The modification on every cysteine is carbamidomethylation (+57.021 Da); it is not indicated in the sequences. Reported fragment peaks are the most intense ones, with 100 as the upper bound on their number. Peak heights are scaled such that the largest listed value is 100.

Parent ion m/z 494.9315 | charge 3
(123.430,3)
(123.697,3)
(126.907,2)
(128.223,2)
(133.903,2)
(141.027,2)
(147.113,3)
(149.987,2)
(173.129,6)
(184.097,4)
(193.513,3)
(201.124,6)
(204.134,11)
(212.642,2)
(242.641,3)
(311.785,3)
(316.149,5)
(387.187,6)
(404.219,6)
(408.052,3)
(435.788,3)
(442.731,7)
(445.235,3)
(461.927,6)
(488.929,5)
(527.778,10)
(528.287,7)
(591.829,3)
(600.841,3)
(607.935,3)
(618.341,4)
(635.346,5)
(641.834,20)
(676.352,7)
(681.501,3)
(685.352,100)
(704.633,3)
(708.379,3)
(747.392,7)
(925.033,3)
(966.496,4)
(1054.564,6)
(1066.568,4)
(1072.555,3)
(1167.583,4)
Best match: ISK[Succinyl]AVHETIAEGK (prob. 0.99)
Chemical formula: C64H107N17O23 | Monoisotopic mass: 1481.7726 Da | Share of listed intensity explained: 71% | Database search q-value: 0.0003 | Protein match: Isocitrate dehydrogenase [NAD] subunit 1, mitochondrial (IDH1, P28834) | Measured neutral mass: 1481.773 Da
Fragment matches: y1 147.113; a2 173.129; b2 201.124; y2 204.134; y3-NH3 316.149; y4-NH3 387.187; y4 404.219; y8++ 442.731; precursor-H2O+++ 488.929; y10++ 527.778; y6 618.341; y11++ 641.834; y12-H2O++ 676.352; y12++ 685.352; y7 747.392; b8 966.496; y10 1054.564

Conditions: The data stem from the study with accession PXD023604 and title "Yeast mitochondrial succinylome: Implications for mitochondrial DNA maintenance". Sampled organism(s): Saccharomyces cerevisiae. The sample: material: mitochondria (mitoplasts); genotype: wild type; extract: anti-succinyllysine enrichment. The proteins had been digested by trypsin. Mass spectrometer LTQ Orbitrap Elite, fragmentation HCD.